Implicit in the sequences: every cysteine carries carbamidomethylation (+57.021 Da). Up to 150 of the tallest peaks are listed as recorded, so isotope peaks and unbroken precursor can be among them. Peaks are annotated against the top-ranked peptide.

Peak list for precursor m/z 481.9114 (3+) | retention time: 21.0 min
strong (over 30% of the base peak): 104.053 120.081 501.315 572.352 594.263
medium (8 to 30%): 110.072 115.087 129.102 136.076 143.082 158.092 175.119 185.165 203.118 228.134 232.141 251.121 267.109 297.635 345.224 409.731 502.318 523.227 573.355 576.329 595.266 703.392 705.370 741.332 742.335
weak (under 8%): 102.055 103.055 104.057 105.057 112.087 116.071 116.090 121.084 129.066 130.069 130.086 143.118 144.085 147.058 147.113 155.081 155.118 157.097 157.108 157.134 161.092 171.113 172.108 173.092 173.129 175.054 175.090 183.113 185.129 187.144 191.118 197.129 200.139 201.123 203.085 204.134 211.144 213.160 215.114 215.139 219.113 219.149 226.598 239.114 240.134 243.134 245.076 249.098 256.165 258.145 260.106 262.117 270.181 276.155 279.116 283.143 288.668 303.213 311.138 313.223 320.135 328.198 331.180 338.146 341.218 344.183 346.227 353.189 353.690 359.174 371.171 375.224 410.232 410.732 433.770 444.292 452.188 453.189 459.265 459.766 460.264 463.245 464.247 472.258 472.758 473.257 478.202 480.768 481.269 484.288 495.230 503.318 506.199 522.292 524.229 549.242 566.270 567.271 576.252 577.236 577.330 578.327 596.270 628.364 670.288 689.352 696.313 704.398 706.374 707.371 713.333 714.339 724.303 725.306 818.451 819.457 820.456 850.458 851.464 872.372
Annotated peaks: 175.119: y1 +R; 232.141: y2 +G; 345.224: y3 +I; 444.292: y4 +V; 501.315: y5 +G; 572.352: y6 +A; 703.392: y7 +M; 850.458: y8 +F; 267.109: b2 +HE; 338.146: b3 +A; 452.188: b4 +N; 226.598: b4++; 523.227: b5 +A; 262.117: b5++; 594.263: b6 +A; 297.635: b6++; 741.332: b7 +F; 371.171: b7++; 872.372: b8 +M; 157.108: y1-H2O; 158.092: y1-NH3; 215.114: y2-NH3; 328.198: y3-NH3; 484.288: y5-NH3; 249.098: b2-H2O; 320.135: b3-H2O; 506.199: b5-NH3; 576.252: b6-H2O; 577.236: b6-NH3; 724.303: b7-NH3; 239.114: a2; 495.230: a5; 566.270: a6; 713.333: a7; 115.087: internal AA-CO; 129.066: internal AG; 129.102: internal GV-CO; 143.082: internal AA; 143.118: internal IG-CO; 157.097: internal GV; 171.113: internal IG; 175.090: internal MA-CO; 185.165: internal VI-CO; 191.118: internal AF-CO; 203.085: internal MA; 213.160: internal VI; 219.113: internal AF; 228.134: internal AGV; 251.121: internal FM-CO; 260.106: internal MAG; 270.181: internal GVI; 279.116: internal FM; 341.218: internal AGVI; 359.174: internal MAGV; 102.055: imm(E); 104.053: imm(M); 110.072: imm(H); 112.087: imm(R-NH3); 120.081: imm(F); 105.057: imm(M) isotope; 116.090: internal AA-CO isotope; 121.084: imm(F) isotope; 144.085: internal AA isotope; 346.227: y3 isotope; 453.189: b4 isotope; 502.318: y5 isotope; 503.318: y5 2nd isotope; 524.229: b5 isotope; 567.271: a6 isotope; 573.355: y6 isotope; 595.266: b6 isotope; 596.270: b6 2nd isotope; 704.398: y7 isotope; 714.339: a7 isotope; 725.306: b7-NH3 isotope; 742.335: b7 isotope; 851.464: y8 isotope
Putative peptide: HEANAAFMAGVIGR 99%
Modifications: none; Molecular formula: C62H98N20O18S; Calculated mass: 1442.7089 Da; Error: +2.4 ppm; Share of listed intensity explained: 75%; Backbone bonds with an ion: 12 of 13; From protein: Acetolactate synthase AlsS (alsS, A0ABR9Z5L6); Position in protein: 53-66

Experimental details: Sample: Vibrio anguillarum. Digested with trypsin. Note that the data were acquired on Q Exactive with HCD fragmentation.